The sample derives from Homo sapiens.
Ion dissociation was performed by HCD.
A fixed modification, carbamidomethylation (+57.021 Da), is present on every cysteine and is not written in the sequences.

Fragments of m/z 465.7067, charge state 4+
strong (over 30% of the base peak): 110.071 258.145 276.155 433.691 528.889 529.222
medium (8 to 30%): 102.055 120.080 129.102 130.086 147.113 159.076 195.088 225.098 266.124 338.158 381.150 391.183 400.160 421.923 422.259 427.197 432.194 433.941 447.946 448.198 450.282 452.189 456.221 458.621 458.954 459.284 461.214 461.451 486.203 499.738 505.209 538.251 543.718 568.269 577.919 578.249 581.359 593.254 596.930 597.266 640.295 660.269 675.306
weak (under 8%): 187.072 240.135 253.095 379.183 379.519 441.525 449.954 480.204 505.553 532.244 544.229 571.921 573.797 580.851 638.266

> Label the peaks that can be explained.
y1 +K (147.113); y2 +E (276.155); y3 +D (391.183); y4 +F (538.251); y5 +H (675.306); y5++ (338.158); y7++ +HV (456.221); y8++ +S (499.738); y9++ +H (568.269); y9+++ (379.183); y11++ +GS (640.295); y11+++ (427.197); y15+++ (577.919); y15++++ (433.691); y16+++ +G (596.930); y16++++ (447.946); b3 +AGH (266.124); b4 +D (381.150); b5 +A (452.189); b11++ (543.718); b12++ +V (593.254); b13+++ +H (441.525); b15+++ +FD (528.889); y1-H2O (129.102); y1-NH3 (130.086); y2-H2O (258.145); prec-NH3++++ (461.451); internal DA-CO (159.076); internal DA (187.072); internal GH (195.088); internal SH (225.098); internal HFD (400.160); E immonium (102.055); H immonium (110.071); F immonium (120.080); y9+++ iso1 (379.519); y15++++ iso1 (433.941); y16++++ iso1 (448.198); b15+++ iso1 (529.222); y15+++ iso1 (578.249); y16+++ iso1 (597.266)

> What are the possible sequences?
AGHDAEGSHSHVHFDEK
Confidence: confident